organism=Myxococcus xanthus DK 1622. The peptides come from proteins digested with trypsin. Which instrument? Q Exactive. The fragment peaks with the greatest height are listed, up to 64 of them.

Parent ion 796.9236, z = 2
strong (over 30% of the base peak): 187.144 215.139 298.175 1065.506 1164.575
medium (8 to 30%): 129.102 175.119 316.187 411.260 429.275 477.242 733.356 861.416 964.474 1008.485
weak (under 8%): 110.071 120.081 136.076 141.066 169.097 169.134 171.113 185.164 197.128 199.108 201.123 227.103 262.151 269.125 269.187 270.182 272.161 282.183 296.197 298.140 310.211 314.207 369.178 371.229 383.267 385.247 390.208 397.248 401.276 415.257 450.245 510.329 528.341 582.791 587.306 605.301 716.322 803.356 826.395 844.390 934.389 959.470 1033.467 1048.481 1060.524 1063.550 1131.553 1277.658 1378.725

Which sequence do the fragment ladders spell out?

Given a precursor m/z of 796.9236 and a charge of 2+, the neutral mass equals 1591.833 Da.

y series from the C-terminal end, starting value H2O + H+ (19.018):
y1 175.119: +156.101 = R
y2 262.151: +87.032 = S
y? 390.208: +128.057 = a gap (could be Q, or A + G, in either order)
y? 477.242: +87.034 = S
y? 605.301: +128.059 = Q
y? 733.356: +128.055 = Q
y? 861.416: +128.060 = Q
y? 1008.485: +147.069 = F
y? 1065.506: +57.021 = G
y? 1164.575: +99.069 = V
y? 1277.658: +113.083 = L/I
Taking the last y ion from MH+ leaves 315.18 = a stretch that the mass alone does not identify

b series from the N-terminal end, starting value H+ (1.007):
b2 215.139: +214.132 = a gap (could be L/I + T, in either order)
b3 316.187: +101.048 = T
b4 429.275: +113.088 = L/I
b5 528.341: +99.066 = V

These singly charged ions give only part of the sequence: (214.132 Da)TLVGFQQQS(128.057 Da)SR. Read L as L or I.

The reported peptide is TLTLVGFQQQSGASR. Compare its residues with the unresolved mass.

- TL: calculated 214.132, observed 214.132
- GA: calculated 128.059, observed 128.057
Total: 1591.832 Da calculated, 1591.833 Da from the precursor.

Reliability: near certain
Peak annotations: imm(F) = 120.081; y1 = 175.119; a2 = 187.144; b2-H2O = 197.128; b2 = 215.139; y2 = 262.151; internal-LVG = 270.182; internal-TLV-H2O = 296.197; b3-H2O = 298.175; internal-TLV = 314.207; b3 = 316.187; internal-TLVG = 371.229; y4 = 390.208; a4 = 401.276; b4-H2O = 411.260; b4 = 429.275; y5 = 477.242; b5-H2O = 510.329; b5 = 528.341; y11++ = 582.791; y6 = 605.301; y7 = 733.356; y8-NH3 = 844.390; y8 = 861.416; y9 = 1008.485; y10-NH3 = 1048.481; y10 = 1065.506; y11 = 1164.575; y12 = 1277.658